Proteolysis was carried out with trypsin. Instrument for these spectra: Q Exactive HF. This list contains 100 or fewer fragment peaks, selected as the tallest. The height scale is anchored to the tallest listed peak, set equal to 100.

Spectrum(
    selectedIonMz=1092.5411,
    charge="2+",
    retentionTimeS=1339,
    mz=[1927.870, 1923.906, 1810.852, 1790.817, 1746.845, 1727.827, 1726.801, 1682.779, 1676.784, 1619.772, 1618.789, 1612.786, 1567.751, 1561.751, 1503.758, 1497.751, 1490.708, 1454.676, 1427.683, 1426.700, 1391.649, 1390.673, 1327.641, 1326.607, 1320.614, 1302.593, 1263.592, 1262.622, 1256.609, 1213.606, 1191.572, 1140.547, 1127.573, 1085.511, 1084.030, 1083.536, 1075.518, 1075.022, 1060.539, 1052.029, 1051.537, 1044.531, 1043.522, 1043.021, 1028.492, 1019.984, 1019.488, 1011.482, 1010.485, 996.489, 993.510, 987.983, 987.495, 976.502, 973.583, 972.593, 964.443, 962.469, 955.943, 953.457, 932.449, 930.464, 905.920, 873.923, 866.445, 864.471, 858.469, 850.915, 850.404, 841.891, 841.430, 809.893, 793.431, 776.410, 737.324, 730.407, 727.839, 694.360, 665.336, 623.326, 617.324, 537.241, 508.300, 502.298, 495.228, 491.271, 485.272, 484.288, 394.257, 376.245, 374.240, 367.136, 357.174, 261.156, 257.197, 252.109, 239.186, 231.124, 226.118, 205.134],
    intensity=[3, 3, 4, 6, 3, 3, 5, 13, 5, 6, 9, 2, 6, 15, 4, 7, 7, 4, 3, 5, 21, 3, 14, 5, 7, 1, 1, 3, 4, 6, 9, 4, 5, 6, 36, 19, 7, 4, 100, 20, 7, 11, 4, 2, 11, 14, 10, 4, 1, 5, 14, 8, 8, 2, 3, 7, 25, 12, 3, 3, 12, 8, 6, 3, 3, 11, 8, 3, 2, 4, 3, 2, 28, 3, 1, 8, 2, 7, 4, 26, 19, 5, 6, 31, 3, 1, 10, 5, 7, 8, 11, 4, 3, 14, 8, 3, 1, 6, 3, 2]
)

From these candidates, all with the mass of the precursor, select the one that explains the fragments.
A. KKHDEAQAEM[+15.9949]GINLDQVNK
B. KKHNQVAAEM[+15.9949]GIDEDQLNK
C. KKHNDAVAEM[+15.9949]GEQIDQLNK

KKHNDAVAEM[+15.9949]GEQIDQLNK, choice C. The number of matched b and y ions is 10 for A, 20 for B and 37 for C.

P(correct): 0.99
What each peak is: 239.186 -> b(2)-H2O | 252.109 -> int HN | 257.197 -> b(2) | 261.156 -> y(2) | 357.174 -> int QID | 367.136 -> int HND | 374.240 -> y(3) | 376.245 -> b(3)-H2O | 394.257 -> b(3) | 484.288 -> y(4)-H2O | 485.272 -> y(4)-NH3 | 491.271 -> b(4)-NH3 | 495.228 -> int KHND | 502.298 -> y(4) | 508.300 -> b(4) | 617.324 -> y(5) | 623.326 -> b(5) | 694.360 -> b(6) | 727.839 -> b(13) 2+ | 730.407 -> y(6) | 776.410 -> b(7)-NH3 | 793.431 -> b(7) | 841.430 -> y(7)-NH3 | 841.891 -> b(15) 2+ | 858.469 -> y(7) | 864.471 -> b(8) | 905.920 -> b(16) 2+ | 932.449 -> y(17)-CH4SO 2+ | 953.457 -> b(17)-H2O 2+ | 955.943 -> y(17)-NH3 2+ | 962.469 -> b(17) 2+ | 964.443 -> y(17) 2+ | 993.510 -> b(9) | 996.489 -> y(18)-CH4SO 2+ | 1010.485 -> b(18)-H2O 2+ | 1019.488 -> b(18) 2+ | 1019.984 -> y(18)-NH3 2+ | 1028.492 -> y(18) 2+ | 1044.531 -> y(9) | 1060.539 -> prec-CH4SO 2+ | 1083.536 -> prec-H2O 2+ | 1084.030 -> prec-NH3 2+ | 1127.573 -> y(10)-CH4SO | 1140.547 -> b(10) | 1191.572 -> y(10) | 1256.609 -> y(11)-CH4SO | 1302.593 -> y(11)-H2O | 1320.614 -> y(11) | 1326.607 -> b(12) | 1327.641 -> y(12)-CH4SO | 1390.673 -> b(13)-CH4SO | 1391.649 -> y(12) | 1454.676 -> b(13) | 1490.708 -> y(13) | 1497.751 -> y(14)-CH4SO | 1503.758 -> b(14)-CH4SO | 1561.751 -> y(14) | 1567.751 -> b(14) | 1612.786 -> y(15)-CH4SO | 1618.789 -> b(15)-CH4SO | 1676.784 -> y(15) | 1682.779 -> b(15) | 1746.845 -> b(16)-CH4SO | 1790.817 -> y(16) | 1810.852 -> b(16) | 1923.906 -> b(17) | 1927.870 -> y(17)